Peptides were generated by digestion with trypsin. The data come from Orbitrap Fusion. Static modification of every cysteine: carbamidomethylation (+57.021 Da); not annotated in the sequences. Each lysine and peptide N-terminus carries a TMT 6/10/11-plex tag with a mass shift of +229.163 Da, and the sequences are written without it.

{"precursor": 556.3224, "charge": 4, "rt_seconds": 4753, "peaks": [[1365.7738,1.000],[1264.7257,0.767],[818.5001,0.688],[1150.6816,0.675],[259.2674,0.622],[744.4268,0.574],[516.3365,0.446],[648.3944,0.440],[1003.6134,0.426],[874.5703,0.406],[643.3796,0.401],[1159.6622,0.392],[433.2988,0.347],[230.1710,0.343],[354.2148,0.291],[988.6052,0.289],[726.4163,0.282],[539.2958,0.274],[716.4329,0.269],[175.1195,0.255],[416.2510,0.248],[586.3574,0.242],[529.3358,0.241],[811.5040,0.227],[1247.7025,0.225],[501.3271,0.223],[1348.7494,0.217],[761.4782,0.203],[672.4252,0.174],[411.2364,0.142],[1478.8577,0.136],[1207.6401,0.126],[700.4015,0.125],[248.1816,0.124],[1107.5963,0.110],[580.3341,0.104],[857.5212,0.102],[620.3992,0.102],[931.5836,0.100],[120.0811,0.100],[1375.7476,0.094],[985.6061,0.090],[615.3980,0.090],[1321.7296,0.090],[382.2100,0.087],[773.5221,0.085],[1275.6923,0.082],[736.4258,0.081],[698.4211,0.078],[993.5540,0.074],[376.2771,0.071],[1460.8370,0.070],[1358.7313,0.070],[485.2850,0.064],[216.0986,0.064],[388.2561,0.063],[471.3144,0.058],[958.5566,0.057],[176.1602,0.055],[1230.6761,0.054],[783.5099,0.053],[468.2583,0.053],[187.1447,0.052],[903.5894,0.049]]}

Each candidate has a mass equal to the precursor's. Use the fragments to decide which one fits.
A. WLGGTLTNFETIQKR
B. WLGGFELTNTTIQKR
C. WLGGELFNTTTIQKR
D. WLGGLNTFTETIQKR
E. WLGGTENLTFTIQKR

Answer: A

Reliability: confident
Fragment ions:
- 120.0811: immonium F
- 175.1195: y1
- 216.0986: int. TN
- 230.1710: whole tag
- 388.2561: a1
- 416.2510: b1
- 529.3358: b2
- 586.3574: b3
- 643.3796: b4
- 716.4329: a5
- 726.4163: b5-H2O
- 744.4268: b5
- 773.5221: y4
- 874.5703: y5
- 958.5566: b7
- 985.6061: y6-H2O
- 1003.6134: y6
- 1150.6816: y7
- 1247.7025: y8-NH3
- 1264.7257: y8
- 1348.7494: y9-NH3
- 1365.7738: y9
- 1460.8370: y10-H2O
- 1478.8577: y10
Further peaks fit a co-eluting peptide: TIGFIGLGVM[+15.9949]GK (3+), giving y1 376.2771, y2 433.2988, b3 501.3271, y3 580.3341, b4 648.3944, y5 736.4258, b5 761.4782, b6 818.5001, b7 931.5836, b8 988.6052